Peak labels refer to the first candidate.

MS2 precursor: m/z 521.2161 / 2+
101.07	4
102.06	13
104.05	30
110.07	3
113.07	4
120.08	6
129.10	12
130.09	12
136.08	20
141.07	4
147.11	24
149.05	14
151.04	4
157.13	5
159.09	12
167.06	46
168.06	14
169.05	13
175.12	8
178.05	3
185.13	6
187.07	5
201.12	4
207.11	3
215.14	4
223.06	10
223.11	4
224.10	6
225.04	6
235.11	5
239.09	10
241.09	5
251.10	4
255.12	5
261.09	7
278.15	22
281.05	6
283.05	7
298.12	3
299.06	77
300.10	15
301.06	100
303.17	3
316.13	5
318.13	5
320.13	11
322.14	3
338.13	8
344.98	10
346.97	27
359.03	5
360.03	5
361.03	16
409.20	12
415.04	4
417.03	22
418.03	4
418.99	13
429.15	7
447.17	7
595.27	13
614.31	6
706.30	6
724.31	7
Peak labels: 102.06: a1; 104.05: immonium M; 129.10: y1-H2O; 130.09: y1-NH3; 147.11: y1; 159.09: immonium W; 187.07: b2; 278.15: y2; 300.10: b3-H2O; 409.20: y3; 447.17: internal MEW; 595.27: y4; 706.30: y5-H2O; 724.31: y5
Proposed sequence: EGMEWMMK
Certainty: 0.99
Also possible: none
Molecular formula: C44H68N10O13S3
Monoisotopic mass: 1040.4129 Da
Intensity explained: 25%
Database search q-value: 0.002
Taxon: Chlamydomonas reinhardtii
Residues the ladder does not order: E1-G2

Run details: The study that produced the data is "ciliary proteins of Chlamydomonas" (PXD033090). Sample: Chlamydomonas reinhardtii. The sample: strain: 21gr (CC-1690, mt+); genotype: wild type; material: cilia. Enzyme: trypsin. Mass spectrometer: Q Exactive HF. Fragmentation method: HCD.